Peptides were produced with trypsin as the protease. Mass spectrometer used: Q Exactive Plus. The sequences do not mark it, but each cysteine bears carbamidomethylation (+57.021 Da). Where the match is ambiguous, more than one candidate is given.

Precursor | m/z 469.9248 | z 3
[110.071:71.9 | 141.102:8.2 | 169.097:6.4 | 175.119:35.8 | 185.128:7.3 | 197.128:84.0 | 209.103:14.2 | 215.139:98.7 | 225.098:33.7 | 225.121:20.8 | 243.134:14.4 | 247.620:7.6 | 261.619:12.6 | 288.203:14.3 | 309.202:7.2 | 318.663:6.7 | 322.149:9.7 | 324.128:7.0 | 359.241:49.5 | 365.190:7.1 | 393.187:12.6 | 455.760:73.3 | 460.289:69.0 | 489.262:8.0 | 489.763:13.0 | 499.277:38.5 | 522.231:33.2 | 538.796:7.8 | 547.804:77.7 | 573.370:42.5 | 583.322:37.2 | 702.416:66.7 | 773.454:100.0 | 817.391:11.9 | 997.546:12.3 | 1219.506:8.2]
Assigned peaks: {"175.119": "y1 +R", "288.203": "y2 +L", "359.241": "y3 +A", "460.289": "y4 +T", "573.370": "y5 +L", "702.416": "y6 +E", "773.454": "y7 +A", "455.760": "y8²⁺ +H", "997.546": "y9 +S", "499.277": "y9²⁺", "547.804": "y10²⁺ +P", "583.322": "y11²⁺ +A", "243.134": "b2 +EL", "538.796": "y10-H2O²⁺", "225.121": "b2-H2O", "817.391": "b8-H2O", "215.139": "a2", "141.102": "internal-AP-CO", "169.097": "internal-AP", "185.128": "internal-LA", "209.103": "internal-HA", "225.098": "internal-SH", "322.149": "internal-PSH", "393.187": "internal-APSH", "522.231": "internal-PSHAE", "110.071": "imm(H)"}
Assignment: ELAPSHAELTALR (very strong)
Share of listed intensity explained: 86%; Backbone bonds with an ion: 11 of 12; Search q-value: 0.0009; Measured neutral mass: 1406.753 Da